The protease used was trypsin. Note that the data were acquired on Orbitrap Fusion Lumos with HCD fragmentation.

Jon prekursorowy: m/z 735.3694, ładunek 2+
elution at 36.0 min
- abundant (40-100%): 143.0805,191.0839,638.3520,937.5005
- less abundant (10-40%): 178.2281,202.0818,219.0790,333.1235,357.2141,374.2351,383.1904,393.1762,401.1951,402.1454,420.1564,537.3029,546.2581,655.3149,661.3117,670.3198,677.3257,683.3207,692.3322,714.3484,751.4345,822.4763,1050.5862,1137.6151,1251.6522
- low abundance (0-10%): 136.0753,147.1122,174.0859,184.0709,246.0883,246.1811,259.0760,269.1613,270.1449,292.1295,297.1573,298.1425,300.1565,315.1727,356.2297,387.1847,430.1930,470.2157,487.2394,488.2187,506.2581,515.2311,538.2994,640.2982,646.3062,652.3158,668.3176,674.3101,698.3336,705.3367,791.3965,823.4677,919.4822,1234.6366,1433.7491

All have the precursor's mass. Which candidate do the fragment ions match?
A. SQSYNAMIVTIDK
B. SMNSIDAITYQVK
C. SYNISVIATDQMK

It is B, SMNSIDAITYQVK. How many b and y ions does each candidate match? 1 for A, 14 for B and 1 for C.

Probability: 99%
Explained peaks: 147.11 y1, 246.18 y2, 374.24 y3, 537.30 y4, 638.35 y5, 751.43 y6, 822.48 y7, 937.50 y8, 1050.59 y9, 1137.62 y10, 1251.65 y11, 219.08 b2, 333.12 b3, 420.16 b4, 356.23 y3-H2O, 357.21 y3-NH3, 919.48 y8-H2O, 1234.64 y11-NH3, 402.15 b4-H2O, 515.23 b5-H2O, 191.08 a2, 174.09 internal NS-CO, 184.07 internal NS-H2O, 202.08 internal NS, 246.09 internal MN, 292.13 internal YQ, 300.16 internal IDA, 387.18 internal SIDA, 393.18 internal TYQ, 430.19 internal NSID, 506.26 internal ITYQ, 136.08 imm Y